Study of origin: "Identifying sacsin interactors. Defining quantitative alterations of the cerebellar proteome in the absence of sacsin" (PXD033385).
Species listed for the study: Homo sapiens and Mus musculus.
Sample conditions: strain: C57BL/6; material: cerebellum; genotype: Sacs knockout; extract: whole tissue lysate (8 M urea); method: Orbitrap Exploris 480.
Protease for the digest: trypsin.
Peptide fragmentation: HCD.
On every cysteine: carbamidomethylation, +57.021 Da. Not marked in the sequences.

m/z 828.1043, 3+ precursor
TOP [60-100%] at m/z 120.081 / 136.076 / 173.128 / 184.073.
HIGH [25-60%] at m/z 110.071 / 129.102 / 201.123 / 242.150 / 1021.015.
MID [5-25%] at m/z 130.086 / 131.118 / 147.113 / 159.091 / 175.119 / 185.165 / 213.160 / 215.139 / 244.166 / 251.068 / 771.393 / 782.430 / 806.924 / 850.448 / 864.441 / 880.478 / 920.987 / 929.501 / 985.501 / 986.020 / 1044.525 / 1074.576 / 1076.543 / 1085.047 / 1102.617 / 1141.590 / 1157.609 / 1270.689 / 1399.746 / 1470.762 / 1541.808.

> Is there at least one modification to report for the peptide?
The answer is no.

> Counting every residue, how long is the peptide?
The peptide has 22 residues.

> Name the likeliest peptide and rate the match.
#1 TVIQAEIDAAAELIDFFRFNAK	99%

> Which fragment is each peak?
120.081 → imm. F
129.102 → y1-H2O
130.086 → y1-NH3
147.113 → y1
173.128 → a2
185.165 → int(VI-CO)
201.123 → b2
213.160 → int(VI)
242.150 → int(IQ)
782.430 → y6
806.924 → y14 2+
864.441 → y15 2+
920.987 → y16 2+
929.501 → y7
985.501 → y17 2+
1021.015 → y18 2+
1044.525 → y8
1076.543 → y19-NH3 2+
1085.047 → y19 2+
1141.590 → y20 2+
1157.609 → y9
1270.689 → y10
1399.746 → y11
1470.762 → y12
1541.808 → y13

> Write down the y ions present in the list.
y1, y6, y7, y8, y9, y10, y11, y12, y13, y14, y15, y16, y17, y18, y19 and y20.